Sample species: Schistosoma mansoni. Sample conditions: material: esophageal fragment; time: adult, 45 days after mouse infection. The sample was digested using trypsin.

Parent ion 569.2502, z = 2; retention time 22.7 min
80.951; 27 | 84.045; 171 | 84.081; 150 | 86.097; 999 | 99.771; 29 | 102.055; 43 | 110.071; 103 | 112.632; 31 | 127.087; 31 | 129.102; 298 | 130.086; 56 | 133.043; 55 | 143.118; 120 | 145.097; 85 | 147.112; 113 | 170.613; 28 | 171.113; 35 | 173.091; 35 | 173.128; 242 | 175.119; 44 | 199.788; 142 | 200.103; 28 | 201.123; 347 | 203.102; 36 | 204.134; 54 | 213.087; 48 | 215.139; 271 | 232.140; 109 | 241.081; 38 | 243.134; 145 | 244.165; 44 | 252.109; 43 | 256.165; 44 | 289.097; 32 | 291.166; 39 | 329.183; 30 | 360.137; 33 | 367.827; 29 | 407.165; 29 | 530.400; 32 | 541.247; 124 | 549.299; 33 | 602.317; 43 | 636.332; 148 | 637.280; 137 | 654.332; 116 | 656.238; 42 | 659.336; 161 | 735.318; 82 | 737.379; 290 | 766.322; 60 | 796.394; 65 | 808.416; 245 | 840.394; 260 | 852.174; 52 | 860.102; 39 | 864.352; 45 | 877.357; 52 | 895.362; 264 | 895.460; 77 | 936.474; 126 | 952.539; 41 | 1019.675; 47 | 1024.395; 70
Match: IEEEC(cam)QAMK [0.99]
Modifications: carbamidomethylation on C5; Elemental formula: C45H76N12O18S2; Calculated mass: 1136.4842 Da; Mass error: +1.5 ppm
Identified fragments:
80.951; 27 [?] | 84.045; 171 [immonium E-H2O] | 84.081; 150 [immonium K-NH3] | 86.097; 999 [immonium L/I] | 99.771; 29 [?] | 102.055; 43 [immonium E] | 110.071; 103 [?] | 112.632; 31 [?] | 127.087; 31 [?] | 129.102; 298 [y1-H2O] | 130.086; 56 [y1-NH3] | 133.043; 55 [immonium C(cam)] | 143.118; 120 [?] | 145.097; 85 [?] | 147.112; 113 [y1] | 170.613; 28 [?] | 171.113; 35 [?] | 173.091; 35 [?] | 173.128; 242 [?] | 175.119; 44 [?] | 199.788; 142 [?] | 200.103; 28 [?] | 201.123; 347 [?] | 203.102; 36 [?] | 204.134; 54 [?] | 213.087; 48 [?] | 215.139; 271 [a2] | 232.140; 109 [?] | 241.081; 38 [?] | 243.134; 145 [b2] | 244.165; 44 [?] | 252.109; 43 [?] | 256.165; 44 [?] | 289.097; 32 [?] | 291.166; 39 [?] | 329.183; 30 [?] | 360.137; 33 [?] | 367.827; 29 [?] | 407.165; 29 [?] | 530.400; 32 [?] | 541.247; 124 [?] | 549.299; 33 [?] | 602.317; 43 [?] | 636.332; 148 [?] | 637.280; 137 [y5] | 654.332; 116 [?] | 656.238; 42 [?] | 659.336; 161 [?] | 735.318; 82 [?] | 737.379; 290 [?] | 766.322; 60 [y6] | 796.394; 65 [?] | 808.416; 245 [?] | 840.394; 260 [?] | 852.174; 52 [?] | 860.102; 39 [?] | 864.352; 45 [?] | 877.357; 52 [y7-H2O] | 895.362; 264 [y7] | 895.460; 77 [?] | 936.474; 126 [?] | 952.539; 41 [?] | 1019.675; 47 [?] | 1024.395; 70 [y8]
Likely co-fragmented peptide: SLQATSSTVSR, 2+, precursor 568.80. Ions: y1 175.119, b2 201.123, b3 329.183, y5 549.299, y6 636.332, y7 737.379, y8 808.416, y9 936.474